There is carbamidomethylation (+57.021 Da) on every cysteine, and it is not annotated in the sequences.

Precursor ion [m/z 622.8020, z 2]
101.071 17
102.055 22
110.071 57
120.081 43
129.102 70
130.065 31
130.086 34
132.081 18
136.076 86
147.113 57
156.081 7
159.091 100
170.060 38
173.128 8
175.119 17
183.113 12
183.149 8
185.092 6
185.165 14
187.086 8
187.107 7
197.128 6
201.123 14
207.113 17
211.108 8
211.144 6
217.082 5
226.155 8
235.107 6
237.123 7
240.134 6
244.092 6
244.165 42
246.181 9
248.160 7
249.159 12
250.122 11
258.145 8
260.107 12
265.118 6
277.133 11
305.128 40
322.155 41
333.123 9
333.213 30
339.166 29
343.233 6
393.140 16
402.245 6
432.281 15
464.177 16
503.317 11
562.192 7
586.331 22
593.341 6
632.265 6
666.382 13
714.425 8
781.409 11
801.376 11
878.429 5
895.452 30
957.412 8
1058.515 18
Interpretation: WYNDYAVSVK
Probability correct: 99%
Alternatives: none
Chemical formula: C59H81N13O17; Mass error: +1.7 ppm; Protein match: Immunoglobulin heavy variable 6-1 (IGHV6-1, A0A0B4J1U7); Position in protein: 79-88; Organism: Homo sapiens
Ions assigned: y1 (147.113); y2 (246.181); y3 (333.213); y4 (432.281); y5 (503.317); y6 (666.382); y7 (781.409); y8 (895.452); y9 (1058.515); y1-H2O (129.102); y1-NH3 (130.086); y8-NH3 (878.429); b4-NH3 (562.192); a2 (322.155); int. AVS-H2O (240.134); int. AVS (258.145); int. YND (393.140); int. NDYA (464.177); imm Y (136.076); imm W (159.091)

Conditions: The study's record names Homo sapiens and Mycobacterium tuberculosis H37Rv. Sample conditions: material: exhaled breath condensate; extract: total protein, trypsin digest. The proteins had been digested by trypsin. MS instrument: Q Exactive HF-X.